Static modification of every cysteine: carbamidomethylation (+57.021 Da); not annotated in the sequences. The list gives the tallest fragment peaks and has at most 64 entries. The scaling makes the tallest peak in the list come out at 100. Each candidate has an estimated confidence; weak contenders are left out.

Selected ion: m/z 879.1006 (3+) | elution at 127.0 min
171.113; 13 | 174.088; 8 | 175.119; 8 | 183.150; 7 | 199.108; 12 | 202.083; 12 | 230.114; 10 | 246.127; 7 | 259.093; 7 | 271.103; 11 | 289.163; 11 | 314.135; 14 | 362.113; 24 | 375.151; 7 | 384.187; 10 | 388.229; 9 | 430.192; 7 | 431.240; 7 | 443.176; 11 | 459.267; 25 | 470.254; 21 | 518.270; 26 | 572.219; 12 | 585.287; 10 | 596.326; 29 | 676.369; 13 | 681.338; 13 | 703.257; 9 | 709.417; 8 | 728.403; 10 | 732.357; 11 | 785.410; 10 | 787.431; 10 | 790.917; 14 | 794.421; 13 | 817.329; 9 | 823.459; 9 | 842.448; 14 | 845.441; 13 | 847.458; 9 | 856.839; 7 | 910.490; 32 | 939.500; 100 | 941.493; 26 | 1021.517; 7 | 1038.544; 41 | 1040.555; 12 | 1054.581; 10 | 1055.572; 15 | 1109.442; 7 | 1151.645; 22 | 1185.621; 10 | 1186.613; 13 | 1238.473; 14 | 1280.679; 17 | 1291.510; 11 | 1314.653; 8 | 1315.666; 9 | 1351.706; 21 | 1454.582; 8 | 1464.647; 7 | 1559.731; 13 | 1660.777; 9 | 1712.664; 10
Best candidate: TGTDPIFIDADFNSTTPGGPIGGQTR 90%
Calculated mass: 2634.2562 Da
Backbone bonds with an ion: 10 of 25
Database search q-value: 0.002
Residues whose order the peaks leave open: T1-D4, P5-I6, D9-T15, P20-I21, G22-T25
Peak annotations:
ion	m/z
y1	175.119
y5	518.270
y7	728.403
y9	842.448
y10	939.500
y10++	470.254
y11	1040.555
b4	375.151
b6	585.287
b7	732.357
b8	845.441
internal TDP	314.135

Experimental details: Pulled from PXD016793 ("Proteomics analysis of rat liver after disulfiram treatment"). The analysed material came from Rattus norvegicus. Experimental condition: strain: Sprague-Dawley; material: liver; treatment: none (standard diet alone); dose: 0 mg/kg body weight; medium: standard diet; time: 12 weeks. The protease used was trypsin. Fragmentation: HCD; instrument: Q Exactive.